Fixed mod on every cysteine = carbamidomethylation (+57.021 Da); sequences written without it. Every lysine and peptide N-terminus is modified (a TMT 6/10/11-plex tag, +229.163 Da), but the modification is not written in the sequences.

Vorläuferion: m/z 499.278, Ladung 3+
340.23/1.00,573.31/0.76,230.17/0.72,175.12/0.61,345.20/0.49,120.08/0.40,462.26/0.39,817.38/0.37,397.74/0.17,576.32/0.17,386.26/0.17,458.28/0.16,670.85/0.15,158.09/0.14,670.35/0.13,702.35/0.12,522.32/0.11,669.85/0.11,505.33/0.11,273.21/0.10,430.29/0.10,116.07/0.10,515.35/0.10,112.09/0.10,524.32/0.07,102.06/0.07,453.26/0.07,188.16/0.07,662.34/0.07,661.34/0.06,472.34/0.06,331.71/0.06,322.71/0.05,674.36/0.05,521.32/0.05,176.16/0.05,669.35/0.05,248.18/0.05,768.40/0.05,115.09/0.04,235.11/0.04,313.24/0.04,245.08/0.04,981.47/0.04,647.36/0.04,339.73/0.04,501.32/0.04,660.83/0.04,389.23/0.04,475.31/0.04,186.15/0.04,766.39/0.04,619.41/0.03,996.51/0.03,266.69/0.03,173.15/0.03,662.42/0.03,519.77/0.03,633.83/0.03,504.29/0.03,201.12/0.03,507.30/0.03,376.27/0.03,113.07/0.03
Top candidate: DIDEDFKR
Posterior probability: 99%
Also possible: none
Modified residues: only the fixed ones | Formula: C60[13C]8H108N14[15N]2O21 | Theoretical neutral mass: 1494.8084 Da | Explained intensity: 74% | Cleavages seen: 7 of 7 | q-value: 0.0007 | Protein match: Atlastin-2 (Atl2, Q6PA06) | Residues: 315-322 | Taxon: Mus musculus | Residues whose order the peaks leave open: none
Identified fragments: 175.12 (y1) | 266.69 (y2^2) | 340.23 (y3^2) | 397.74 (y4^2) | 462.26 (y5^2) | 519.77 (y6^2) | 576.32 (y7^2) | 345.20 (b1) | 458.28 (b2) | 573.31 (b3) | 702.35 (b4) | 817.38 (b5) | 158.09 (y1-NH3) | 515.35 (y2-NH3) | 662.42 (y3-NH3) | 331.71 (y3-NH3^2) | 389.23 (y4-NH3^2) | 453.26 (y5-H2O^2) | 430.29 (a2) | 674.36 (a4) | 245.08 (int DE) | 505.33 (int FK) | 102.06 (Imm-E) | 112.09 (Imm-R-NH3) | 120.08 (Imm-F) | 230.17 (cleaved tag)

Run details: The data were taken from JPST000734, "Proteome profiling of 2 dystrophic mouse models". Sample species: Mus musculus. Conditions of this sample: strain: C57BL/6 background; material: tibialis anterior muscle; health: mixed: healthy and Duchenne muscular dystrophy models; time: 80 weeks of age; multiplexed genotypes: wild type, mdx, mdx52 (3 mice each); fraction: IEF fraction 31. For digestion, trypsin was used. The measurements used Q Exactive as the mass spectrometer and HCD for fragmentation.